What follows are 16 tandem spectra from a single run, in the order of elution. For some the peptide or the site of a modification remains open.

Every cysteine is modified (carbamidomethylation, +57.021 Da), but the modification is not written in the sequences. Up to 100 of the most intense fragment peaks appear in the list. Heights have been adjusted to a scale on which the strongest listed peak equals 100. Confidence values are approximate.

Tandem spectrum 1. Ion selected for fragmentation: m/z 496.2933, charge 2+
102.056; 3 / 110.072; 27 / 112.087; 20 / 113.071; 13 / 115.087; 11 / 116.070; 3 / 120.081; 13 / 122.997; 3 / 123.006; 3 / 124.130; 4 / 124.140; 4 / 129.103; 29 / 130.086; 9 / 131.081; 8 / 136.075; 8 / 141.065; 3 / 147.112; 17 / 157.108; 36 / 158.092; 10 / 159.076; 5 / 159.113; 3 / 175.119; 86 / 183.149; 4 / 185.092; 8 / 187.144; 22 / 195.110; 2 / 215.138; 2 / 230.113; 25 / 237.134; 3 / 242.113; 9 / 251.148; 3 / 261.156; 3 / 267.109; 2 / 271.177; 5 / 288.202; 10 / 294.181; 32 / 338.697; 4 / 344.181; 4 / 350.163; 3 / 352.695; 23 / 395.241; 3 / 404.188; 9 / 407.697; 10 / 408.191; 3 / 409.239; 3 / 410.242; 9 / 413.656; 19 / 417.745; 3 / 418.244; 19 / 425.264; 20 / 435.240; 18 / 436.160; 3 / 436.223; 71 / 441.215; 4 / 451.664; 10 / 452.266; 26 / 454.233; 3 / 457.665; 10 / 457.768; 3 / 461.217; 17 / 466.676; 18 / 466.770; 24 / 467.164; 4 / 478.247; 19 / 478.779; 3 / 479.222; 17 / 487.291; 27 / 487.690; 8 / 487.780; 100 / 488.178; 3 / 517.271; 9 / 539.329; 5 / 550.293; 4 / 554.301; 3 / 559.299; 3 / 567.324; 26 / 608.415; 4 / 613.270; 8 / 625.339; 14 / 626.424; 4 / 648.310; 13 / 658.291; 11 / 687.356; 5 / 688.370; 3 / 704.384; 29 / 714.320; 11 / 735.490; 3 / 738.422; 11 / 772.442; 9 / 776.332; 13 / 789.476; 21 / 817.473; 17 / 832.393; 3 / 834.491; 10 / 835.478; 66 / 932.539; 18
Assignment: RPDVVHLR
Chance of being right: 0.50
Also possible: none close
Fragment matches: y1 at 175.119, y2 at 288.202, y3 at 425.264, y6 at 738.422, y7 at 835.478, y7^2 at 418.244, b5 at 567.324, b6 at 704.384, b6^2 at 352.695, b7 at 817.473, b7^2 at 409.239, y1-H2O at 157.108, y1-NH3 at 158.092, y2-NH3 at 271.177, b2-NH3 at 237.134, b5-NH3 at 550.293, b6-NH3 at 687.356, b6-NH3^2 at 344.181, a5 at 539.329, a7 at 789.476, prec-H2O^2 at 487.291, prec-NH3^2 at 487.780, imm H at 110.072, imm R-NH3 at 112.087

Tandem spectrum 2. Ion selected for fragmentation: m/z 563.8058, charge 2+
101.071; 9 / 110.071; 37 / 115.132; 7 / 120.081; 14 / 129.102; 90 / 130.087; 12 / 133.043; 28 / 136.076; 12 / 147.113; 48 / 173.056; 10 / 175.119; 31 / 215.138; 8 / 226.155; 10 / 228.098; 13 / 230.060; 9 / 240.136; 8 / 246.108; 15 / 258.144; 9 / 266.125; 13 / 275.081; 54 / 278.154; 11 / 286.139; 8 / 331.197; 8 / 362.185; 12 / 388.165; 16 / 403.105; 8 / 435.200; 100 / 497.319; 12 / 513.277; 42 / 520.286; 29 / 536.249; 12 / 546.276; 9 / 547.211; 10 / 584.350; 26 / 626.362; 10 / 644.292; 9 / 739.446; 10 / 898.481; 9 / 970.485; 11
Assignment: CNLLIHQTK
Chance of being right: 0.90
Also possible: none close
Mods: only the fixed ones; Precursor error: +0.5 ppm
Fragment matches: y1 at 147.113, y4 at 513.277, y5 at 626.362, y6 at 739.446, b2 at 275.081, b3 at 388.165, y1-H2O at 129.102, y1-NH3 at 130.087, a1 at 133.043, imm Q at 101.071, imm H at 110.071

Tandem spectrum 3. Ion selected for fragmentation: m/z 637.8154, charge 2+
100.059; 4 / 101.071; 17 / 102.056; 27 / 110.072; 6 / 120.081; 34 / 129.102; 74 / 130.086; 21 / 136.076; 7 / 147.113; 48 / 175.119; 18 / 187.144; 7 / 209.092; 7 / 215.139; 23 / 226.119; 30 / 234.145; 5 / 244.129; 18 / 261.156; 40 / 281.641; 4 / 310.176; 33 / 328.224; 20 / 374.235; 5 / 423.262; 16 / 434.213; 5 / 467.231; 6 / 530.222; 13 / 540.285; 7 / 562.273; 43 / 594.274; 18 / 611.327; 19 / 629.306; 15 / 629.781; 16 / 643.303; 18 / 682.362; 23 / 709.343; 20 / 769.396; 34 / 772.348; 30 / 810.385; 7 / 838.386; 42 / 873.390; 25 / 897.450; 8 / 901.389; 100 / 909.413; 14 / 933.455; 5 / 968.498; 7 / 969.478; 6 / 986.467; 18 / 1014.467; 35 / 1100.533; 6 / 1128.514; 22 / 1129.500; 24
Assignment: DREEIEEINK
Chance of being right: 0.95
Also possible: none close
Mods: none; Precursor error: +1.0 ppm
Fragment matches: y1 at 147.113, y2 at 261.156, y3 at 374.235, b4 at 530.222, b5 at 643.303, b6 at 772.348, b7 at 901.389, b8 at 1014.467, b9 at 1128.514, y1-H2O at 129.102, y1-NH3 at 130.086, y2-NH3 at 244.129, y8-NH3 at 986.467, a7 at 873.390, prec-NH3^2 at 629.306, imm E at 102.056

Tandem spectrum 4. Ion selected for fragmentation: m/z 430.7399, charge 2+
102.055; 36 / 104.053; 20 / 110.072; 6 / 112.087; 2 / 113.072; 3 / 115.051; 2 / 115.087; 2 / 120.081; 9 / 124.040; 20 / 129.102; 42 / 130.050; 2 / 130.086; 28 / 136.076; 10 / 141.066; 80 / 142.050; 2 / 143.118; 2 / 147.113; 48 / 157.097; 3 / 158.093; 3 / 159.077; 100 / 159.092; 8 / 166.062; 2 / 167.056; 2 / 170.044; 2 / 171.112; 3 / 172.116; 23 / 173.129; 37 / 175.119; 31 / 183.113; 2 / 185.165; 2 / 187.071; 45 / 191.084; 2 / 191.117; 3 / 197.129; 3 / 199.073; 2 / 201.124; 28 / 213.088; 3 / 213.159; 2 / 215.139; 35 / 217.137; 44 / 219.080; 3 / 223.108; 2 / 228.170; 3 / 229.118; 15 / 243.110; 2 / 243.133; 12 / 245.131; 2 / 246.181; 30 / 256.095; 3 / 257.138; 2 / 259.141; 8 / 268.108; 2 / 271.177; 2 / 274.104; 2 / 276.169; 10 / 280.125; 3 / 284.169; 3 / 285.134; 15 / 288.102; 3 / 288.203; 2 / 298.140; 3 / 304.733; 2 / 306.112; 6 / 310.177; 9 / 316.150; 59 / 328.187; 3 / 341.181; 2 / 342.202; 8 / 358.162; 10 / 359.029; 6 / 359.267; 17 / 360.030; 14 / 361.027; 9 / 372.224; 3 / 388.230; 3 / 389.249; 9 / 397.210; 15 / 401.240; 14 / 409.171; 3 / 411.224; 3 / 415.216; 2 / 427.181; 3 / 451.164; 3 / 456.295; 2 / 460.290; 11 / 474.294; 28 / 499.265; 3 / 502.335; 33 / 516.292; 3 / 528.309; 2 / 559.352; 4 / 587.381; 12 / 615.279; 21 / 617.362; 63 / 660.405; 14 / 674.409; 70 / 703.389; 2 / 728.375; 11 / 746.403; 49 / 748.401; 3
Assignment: GESLDLVK
Chance of being right: 0.85
Also possible: GESLDIVK, 0.05
Leucine and isoleucine cannot be told apart here.
Mods: none; Precursor error: +0.2 ppm
Fragment matches for the first candidate: y1 at 147.113, y2 at 246.181, y3 at 359.267, y4 at 474.294, y5 at 587.381, y6 at 674.409, b2 at 187.071, b3 at 274.104, y1-H2O at 129.102, y1-NH3 at 130.086, y2-H2O at 228.170, b3-H2O at 256.095, a2 at 159.077, int(SLD-H2O) at 298.140, int(SLD) at 316.150, int(DLV) at 328.187, int(LDL) at 342.202, imm E at 102.055

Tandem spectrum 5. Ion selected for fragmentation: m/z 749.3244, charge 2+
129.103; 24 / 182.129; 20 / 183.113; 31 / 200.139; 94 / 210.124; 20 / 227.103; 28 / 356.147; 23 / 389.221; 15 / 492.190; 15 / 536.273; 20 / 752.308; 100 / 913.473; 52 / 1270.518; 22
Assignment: QVPEEYPYKDDD
Chance of being right: 0.85
Also possible: none close
Mods: none; Precursor error: +2.4 ppm
Fragment matches: y4 at 492.190, y6 at 752.308, y10 at 1270.518, b2-H2O at 210.124, a2 at 200.139, int(PE) at 227.103, int(PEE) at 356.147, int(PYK) at 389.221

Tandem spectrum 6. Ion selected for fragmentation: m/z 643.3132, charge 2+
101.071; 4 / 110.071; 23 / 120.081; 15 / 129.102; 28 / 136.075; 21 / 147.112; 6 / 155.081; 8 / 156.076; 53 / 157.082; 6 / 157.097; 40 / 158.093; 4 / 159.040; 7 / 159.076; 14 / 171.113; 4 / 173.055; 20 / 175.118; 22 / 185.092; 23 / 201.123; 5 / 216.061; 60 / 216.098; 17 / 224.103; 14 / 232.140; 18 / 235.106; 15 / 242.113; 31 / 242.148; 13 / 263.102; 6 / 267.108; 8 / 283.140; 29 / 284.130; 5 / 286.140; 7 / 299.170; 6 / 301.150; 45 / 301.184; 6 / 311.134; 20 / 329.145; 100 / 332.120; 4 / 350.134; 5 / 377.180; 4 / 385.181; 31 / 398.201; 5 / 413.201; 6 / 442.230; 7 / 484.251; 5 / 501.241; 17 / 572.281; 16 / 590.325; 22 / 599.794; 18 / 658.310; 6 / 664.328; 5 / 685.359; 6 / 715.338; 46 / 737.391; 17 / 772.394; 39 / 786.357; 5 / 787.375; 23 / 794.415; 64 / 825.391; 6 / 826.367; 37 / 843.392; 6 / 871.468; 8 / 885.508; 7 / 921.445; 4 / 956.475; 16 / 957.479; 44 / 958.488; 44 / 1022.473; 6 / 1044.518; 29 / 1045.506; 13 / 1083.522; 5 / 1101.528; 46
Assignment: no peptide assigned
Several fragments fit a peptide of similar m/z: TGGLSVSLAGPDGR/2 at m/z 643.84, with b2 at 159.076, y1 at 175.118, b3 at 216.098, y2 at 232.140, y5 at 501.241, y6 at 572.281, y7 at 685.359, y8 at 772.394, y9 at 871.468

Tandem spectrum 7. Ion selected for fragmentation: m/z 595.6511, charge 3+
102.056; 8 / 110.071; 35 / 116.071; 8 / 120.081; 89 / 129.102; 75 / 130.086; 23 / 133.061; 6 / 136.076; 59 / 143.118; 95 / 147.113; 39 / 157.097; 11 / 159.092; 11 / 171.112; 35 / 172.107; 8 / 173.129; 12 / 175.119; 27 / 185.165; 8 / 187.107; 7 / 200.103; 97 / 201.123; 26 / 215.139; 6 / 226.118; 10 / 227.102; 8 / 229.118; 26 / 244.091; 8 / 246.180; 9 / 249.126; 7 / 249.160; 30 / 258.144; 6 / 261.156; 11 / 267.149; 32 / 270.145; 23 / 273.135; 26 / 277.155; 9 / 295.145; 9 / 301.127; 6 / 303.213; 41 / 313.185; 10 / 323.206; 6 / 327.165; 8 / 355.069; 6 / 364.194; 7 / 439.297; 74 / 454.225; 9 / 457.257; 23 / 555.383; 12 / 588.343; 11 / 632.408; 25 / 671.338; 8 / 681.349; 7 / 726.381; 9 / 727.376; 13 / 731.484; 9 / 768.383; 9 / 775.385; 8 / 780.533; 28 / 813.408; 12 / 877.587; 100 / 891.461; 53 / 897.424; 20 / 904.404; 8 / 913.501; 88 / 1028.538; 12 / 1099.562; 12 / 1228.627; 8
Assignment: AVSSIVEADPEVLGDKR
Chance of being right: 0.99
Also possible: none close
Mods: none; Precursor error: -0.1 ppm
Fragment matches: y1 at 175.119, y2 at 303.213, y5 at 588.343, y8 at 913.501, y8^2 at 457.257, y9 at 1028.538, y10 at 1099.562, y11 at 1228.627, b2 at 171.112, b3 at 258.144, b4-H2O at 327.165, a2 at 143.118, imm E at 102.056

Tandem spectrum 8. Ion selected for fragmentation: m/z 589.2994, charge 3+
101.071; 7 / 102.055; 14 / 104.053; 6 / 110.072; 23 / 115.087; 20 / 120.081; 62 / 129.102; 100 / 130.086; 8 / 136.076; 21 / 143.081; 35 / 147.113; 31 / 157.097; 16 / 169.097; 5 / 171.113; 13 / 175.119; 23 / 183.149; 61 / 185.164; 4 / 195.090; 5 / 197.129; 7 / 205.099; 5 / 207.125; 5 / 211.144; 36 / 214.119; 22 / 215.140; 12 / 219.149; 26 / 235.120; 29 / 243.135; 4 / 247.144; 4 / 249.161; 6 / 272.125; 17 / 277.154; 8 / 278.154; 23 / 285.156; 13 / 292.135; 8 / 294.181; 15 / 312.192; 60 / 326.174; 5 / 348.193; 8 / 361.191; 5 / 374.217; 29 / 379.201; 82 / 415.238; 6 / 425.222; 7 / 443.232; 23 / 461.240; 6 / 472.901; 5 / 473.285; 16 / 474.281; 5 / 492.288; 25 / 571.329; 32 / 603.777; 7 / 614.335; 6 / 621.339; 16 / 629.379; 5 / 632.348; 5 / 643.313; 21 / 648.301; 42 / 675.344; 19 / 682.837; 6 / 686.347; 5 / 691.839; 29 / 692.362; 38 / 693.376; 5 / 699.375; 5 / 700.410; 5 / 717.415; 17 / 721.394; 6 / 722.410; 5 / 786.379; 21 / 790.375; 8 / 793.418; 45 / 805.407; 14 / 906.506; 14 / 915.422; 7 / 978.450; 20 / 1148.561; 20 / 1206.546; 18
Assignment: unknown

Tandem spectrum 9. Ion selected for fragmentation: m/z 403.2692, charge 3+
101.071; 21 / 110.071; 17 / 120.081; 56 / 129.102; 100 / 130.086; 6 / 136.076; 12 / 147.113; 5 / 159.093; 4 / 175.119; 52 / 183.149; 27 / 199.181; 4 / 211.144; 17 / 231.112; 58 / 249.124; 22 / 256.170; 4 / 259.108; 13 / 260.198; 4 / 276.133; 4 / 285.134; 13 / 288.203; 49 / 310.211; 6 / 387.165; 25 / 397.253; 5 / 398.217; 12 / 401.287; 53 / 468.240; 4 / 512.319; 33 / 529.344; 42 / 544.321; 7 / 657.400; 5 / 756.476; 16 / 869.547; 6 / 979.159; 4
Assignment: LKPLVIFHLK
Chance of being right: 0.95
Also possible: none close
Mods: none; Precursor error: +0.4 ppm
Fragment matches: y1 at 147.113, y2 at 260.198, y3 at 397.253, y4 at 544.321, y5 at 657.400, y6 at 756.476, y7 at 869.547, y1-H2O at 129.102, y1-NH3 at 130.086, imm H at 110.071, imm F at 120.081

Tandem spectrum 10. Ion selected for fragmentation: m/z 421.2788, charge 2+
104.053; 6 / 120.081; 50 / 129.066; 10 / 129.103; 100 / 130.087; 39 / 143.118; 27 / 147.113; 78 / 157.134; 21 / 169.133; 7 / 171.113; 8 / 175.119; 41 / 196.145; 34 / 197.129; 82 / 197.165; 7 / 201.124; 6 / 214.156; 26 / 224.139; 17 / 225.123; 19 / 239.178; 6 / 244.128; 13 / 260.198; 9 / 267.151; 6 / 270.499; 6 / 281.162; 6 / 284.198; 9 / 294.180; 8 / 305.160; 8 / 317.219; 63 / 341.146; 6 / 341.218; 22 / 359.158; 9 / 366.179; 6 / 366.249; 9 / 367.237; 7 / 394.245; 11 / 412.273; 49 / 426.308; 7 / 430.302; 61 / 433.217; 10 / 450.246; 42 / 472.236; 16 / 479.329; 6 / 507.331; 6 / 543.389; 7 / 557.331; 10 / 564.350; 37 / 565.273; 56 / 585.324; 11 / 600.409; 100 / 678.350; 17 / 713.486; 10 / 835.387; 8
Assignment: QLGLLGLK
Chance of being right: 0.99
Also possible: none close
Mods: none; Precursor error: -0.3 ppm
Fragment matches: y1 at 147.113, y2 at 260.198, y3 at 317.219, y4 at 430.302, y5 at 543.389, y6 at 600.409, y7 at 713.486, y1-H2O at 129.103, y1-NH3 at 130.087, b2-H2O at 224.139, b2-NH3 at 225.123, b3-H2O at 281.162, b4-H2O at 394.245, b5-H2O at 507.331, b6-H2O at 564.350, a2 at 214.156, prec-H2O^2 at 412.273, int(LG-CO) at 143.118, int(LG) at 171.113, int(LGL) at 284.198, int(GLLG) at 341.218

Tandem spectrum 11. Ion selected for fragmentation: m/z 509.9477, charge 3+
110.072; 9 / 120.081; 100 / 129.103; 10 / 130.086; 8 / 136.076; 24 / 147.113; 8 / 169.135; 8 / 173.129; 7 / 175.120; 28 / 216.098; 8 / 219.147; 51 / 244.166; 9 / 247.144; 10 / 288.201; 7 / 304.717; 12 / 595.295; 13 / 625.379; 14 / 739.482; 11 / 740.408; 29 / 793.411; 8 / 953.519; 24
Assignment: FVISQNVDSLHLR
Chance of being right: 0.95
Also possible: none close
Mods: none; Precursor error: +0.5 ppm
Fragment matches: y1 at 175.120, y2 at 288.201, y5 at 625.379, y6 at 740.408, y8 at 953.519, b2 at 247.144, a2 at 219.147, int(SQ) at 216.098, imm H at 110.072, imm F at 120.081

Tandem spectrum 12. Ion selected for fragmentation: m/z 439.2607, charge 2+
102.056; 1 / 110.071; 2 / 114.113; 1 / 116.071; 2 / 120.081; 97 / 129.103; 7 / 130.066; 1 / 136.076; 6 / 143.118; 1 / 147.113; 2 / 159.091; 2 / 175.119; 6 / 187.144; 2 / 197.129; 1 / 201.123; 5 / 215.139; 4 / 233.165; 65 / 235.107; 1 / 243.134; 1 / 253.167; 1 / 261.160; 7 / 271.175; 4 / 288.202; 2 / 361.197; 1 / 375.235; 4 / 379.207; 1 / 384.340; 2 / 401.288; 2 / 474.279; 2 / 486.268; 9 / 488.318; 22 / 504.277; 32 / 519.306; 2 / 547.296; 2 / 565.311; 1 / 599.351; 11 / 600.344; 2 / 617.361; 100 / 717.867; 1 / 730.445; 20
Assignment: FLEIISR
Chance of being right: 0.85
Also possible: FLLEVTR, 0.05
More than one sequence is compatible with the scan.
Mods: none; Precursor error: -0.1 ppm
Fragment matches for the first candidate: y1 at 175.119, y3 at 375.235, y4 at 488.318, y5 at 617.361, y6 at 730.445, b2 at 261.160, y5-H2O at 599.351, a2 at 233.165, int(IS) at 201.123, int(LE-CO) at 215.139, int(LE) at 243.134, imm E at 102.056, imm F at 120.081

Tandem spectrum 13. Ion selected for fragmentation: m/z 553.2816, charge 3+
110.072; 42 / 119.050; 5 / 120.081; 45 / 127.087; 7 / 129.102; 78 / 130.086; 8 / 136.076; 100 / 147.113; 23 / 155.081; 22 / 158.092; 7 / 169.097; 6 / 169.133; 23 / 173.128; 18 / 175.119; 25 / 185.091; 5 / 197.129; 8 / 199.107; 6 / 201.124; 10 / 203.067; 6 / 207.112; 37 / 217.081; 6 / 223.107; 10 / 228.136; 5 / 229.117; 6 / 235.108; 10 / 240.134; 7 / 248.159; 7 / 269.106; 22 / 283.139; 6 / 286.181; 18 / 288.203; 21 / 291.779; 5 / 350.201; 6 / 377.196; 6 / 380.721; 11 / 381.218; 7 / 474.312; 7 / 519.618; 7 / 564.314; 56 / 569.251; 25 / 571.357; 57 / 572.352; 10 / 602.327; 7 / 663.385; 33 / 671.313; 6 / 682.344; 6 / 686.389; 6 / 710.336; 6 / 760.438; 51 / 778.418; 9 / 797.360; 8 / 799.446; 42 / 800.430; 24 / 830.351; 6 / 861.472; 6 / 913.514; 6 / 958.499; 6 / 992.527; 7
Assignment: none found

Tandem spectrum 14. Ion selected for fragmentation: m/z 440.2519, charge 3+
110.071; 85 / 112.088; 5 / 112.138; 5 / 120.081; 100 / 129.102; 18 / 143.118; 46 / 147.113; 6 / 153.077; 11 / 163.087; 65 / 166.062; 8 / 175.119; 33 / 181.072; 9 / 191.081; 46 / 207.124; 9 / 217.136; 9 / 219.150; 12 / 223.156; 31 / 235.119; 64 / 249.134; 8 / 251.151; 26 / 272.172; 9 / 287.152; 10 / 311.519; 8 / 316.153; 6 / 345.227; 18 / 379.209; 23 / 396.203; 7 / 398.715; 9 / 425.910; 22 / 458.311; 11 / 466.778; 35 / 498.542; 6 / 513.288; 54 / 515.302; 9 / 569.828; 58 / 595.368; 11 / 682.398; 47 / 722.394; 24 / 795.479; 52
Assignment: none found

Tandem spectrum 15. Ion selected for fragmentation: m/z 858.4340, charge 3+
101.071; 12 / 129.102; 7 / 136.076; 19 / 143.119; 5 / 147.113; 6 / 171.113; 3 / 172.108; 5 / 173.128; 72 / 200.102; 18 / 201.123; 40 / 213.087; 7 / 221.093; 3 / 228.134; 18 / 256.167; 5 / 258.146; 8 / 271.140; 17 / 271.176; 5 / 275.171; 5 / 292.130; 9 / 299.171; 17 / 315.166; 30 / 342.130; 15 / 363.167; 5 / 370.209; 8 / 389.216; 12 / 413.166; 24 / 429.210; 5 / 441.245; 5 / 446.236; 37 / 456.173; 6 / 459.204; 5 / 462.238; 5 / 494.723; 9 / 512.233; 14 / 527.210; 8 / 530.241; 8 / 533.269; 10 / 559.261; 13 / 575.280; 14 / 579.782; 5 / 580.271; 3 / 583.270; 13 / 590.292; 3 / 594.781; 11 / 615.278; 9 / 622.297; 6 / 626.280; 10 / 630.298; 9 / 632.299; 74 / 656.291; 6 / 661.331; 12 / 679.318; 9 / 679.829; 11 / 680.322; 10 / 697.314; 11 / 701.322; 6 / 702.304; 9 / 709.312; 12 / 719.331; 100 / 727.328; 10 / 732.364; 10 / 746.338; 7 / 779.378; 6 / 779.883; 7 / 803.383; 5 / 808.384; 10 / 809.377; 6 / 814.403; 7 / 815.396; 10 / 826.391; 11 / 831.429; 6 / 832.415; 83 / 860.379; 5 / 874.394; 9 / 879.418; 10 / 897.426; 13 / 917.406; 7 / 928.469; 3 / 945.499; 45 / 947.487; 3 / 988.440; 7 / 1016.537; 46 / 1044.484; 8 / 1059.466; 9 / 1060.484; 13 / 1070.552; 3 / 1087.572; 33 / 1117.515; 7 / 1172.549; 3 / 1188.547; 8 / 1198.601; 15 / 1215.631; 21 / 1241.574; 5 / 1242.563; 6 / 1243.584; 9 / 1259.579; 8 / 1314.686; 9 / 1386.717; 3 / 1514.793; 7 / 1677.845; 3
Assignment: unassigned

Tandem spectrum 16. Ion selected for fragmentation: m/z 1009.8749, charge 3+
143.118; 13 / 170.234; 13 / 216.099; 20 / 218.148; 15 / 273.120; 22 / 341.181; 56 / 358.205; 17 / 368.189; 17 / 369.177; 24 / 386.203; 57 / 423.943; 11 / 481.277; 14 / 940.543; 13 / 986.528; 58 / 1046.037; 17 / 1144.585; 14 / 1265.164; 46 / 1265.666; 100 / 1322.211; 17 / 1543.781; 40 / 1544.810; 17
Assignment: none found

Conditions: Digestion enzyme: trypsin. MS used: Q Exactive.